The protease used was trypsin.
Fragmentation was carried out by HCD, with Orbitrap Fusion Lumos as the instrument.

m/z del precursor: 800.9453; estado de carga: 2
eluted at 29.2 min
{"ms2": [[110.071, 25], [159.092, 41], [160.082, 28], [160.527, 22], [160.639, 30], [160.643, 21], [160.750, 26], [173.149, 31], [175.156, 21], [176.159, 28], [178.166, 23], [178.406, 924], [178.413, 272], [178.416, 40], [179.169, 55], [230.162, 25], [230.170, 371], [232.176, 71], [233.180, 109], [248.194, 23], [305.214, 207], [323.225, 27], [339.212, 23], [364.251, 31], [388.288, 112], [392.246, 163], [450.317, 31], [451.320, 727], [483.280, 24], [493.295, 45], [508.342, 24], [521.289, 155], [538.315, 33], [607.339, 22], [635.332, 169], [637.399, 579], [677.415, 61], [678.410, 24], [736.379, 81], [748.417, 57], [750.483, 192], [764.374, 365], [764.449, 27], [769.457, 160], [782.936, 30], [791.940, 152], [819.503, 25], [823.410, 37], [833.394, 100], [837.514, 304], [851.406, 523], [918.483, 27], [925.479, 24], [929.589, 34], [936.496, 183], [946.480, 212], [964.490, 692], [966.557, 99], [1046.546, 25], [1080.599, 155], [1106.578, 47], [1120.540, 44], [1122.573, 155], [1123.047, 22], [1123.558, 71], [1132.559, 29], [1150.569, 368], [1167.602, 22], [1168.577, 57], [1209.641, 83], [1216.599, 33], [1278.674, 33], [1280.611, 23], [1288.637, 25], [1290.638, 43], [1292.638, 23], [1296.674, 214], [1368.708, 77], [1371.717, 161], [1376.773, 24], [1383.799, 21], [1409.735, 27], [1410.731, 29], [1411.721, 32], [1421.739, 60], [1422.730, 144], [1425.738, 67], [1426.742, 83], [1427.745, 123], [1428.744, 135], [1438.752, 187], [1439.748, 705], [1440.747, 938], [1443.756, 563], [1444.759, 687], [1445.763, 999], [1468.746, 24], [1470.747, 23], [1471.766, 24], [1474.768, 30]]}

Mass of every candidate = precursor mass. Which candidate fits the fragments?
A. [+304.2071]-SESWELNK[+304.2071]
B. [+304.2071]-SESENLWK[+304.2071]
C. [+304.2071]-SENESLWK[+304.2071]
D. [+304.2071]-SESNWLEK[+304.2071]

Answer: C
Matched b and y ions by option: 6 for A, 10 for B, 14 for C and 6 for D.

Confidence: firm, 99%
Interpreted peaks: 159.09 W immonium | 305.21 whole tag | 364.25 a1 | 392.25 b1 | 451.32 y1 | 493.30 a2 | 521.29 b2 | 607.34 a3 | 635.33 b3 | 637.40 y2 | 736.38 a4 | 750.48 y3 | 764.37 b4 | 791.94 prec-H2O^2+ | 819.50 y4-H2O | 823.41 a5 | 833.39 b5-H2O | 837.51 y4 | 851.41 b5 | 936.50 a6 | 946.48 b6-H2O | 964.49 b6 | 966.56 y5 | 1080.60 y6 | 1122.57 a7 | 1132.56 b7-H2O | 1150.57 b7 | 1209.64 y7